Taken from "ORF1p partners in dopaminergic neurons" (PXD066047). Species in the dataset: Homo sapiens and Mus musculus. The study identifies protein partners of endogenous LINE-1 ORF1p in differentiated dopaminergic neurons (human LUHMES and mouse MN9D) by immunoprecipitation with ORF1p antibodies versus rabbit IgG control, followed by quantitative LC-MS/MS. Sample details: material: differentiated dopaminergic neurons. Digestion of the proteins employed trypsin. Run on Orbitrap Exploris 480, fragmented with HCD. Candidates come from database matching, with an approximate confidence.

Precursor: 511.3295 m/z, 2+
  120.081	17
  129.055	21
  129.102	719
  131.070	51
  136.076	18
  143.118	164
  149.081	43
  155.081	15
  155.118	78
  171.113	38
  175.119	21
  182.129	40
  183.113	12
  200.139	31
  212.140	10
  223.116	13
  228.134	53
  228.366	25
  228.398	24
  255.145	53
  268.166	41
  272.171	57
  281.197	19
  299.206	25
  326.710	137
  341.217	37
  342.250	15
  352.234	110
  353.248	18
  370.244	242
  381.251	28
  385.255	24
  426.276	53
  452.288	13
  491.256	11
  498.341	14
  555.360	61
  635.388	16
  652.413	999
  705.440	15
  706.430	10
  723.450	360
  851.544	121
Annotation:
y1 +R 175.119
y2 +P 272.171
y3 +I 385.255
y4 +I 498.341
y5 +G 555.360
y6 +P 652.413
y6^2 326.710
y7 +A 723.450
y8 +K 851.544
y8^2 426.276
b2 +GL 171.113
b3 +K 299.206
b4 +A 370.244
y2-NH3 255.145
y6-NH3 635.388
y7-NH3 706.430
b3-H2O 281.197
b4-H2O 352.234
a2 143.118
a4 342.250
int. PG 155.081
int. KA 200.139
int. PGI 268.166
int. PGII 381.251
First choice: GLKAPGIIPR
Probability correct: 0.99
Molecular formula: C47H84N14O11; Calculated monoisotopic mass: 1020.6444 Da; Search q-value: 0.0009; Measured neutral mass: 1020.644 Da